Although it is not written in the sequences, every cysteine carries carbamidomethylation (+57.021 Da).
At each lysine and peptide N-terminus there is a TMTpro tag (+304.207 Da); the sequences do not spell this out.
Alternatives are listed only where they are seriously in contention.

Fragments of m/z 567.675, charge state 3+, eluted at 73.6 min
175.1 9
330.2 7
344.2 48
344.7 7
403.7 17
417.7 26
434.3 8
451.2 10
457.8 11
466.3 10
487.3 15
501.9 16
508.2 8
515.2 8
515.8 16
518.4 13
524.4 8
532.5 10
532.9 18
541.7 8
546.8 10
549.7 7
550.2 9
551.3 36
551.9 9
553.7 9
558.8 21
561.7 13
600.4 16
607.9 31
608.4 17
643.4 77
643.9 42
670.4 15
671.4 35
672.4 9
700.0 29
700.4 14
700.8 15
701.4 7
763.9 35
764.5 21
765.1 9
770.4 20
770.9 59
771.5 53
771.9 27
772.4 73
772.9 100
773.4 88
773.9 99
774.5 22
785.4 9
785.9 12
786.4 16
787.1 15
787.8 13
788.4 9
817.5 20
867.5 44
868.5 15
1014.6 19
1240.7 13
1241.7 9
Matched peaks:
175.1 y_1
487.3 y_4
600.4 y_5
671.4 y_6
770.4 y_7
867.5 y_8
434.3 y_8 2+
1014.6 y_9
508.2 y_9 2+
1240.7 y_11
344.2 b_3 2+
417.7 b_4 2+
466.3 b_5 2+
515.8 b_6 2+
551.3 b_7 2+
607.9 b_8 2+
643.4 b_9 2+
700.0 b_10 2+
763.9 b_11 2+
670.4 b_3-NH3
817.5 b_4-NH3
561.7 precursor-H2O 3+
672.4 y_6 isotope
868.5 y_8 isotope
1241.7 y_11 isotope
Top hit: RPEFPVAIAIQR 99%
Formula: C72[13C]7H130N20[15N]2O19
Share of listed intensity explained: 38%
Cleavages seen: 10 of 11
Protein: DUF4442 domain-containing protein (KY5_1021c, A0A291Q2U3)
Order taken from the database: P2-E3

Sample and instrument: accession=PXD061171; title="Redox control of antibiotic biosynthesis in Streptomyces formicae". Taxon: Streptomyces formicae. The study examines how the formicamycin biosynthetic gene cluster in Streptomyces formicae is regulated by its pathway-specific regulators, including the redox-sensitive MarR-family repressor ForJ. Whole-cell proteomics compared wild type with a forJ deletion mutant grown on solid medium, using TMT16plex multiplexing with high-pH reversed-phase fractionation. Sample conditions: material: whole-cell biomass; medium: SFM agar; time: 5 days growth. Digestion protease: trypsin. Mass spectrometer Orbitrap Eclipse, fragmentation CID. Expect fragment mass errors of up to 0.5 m/z.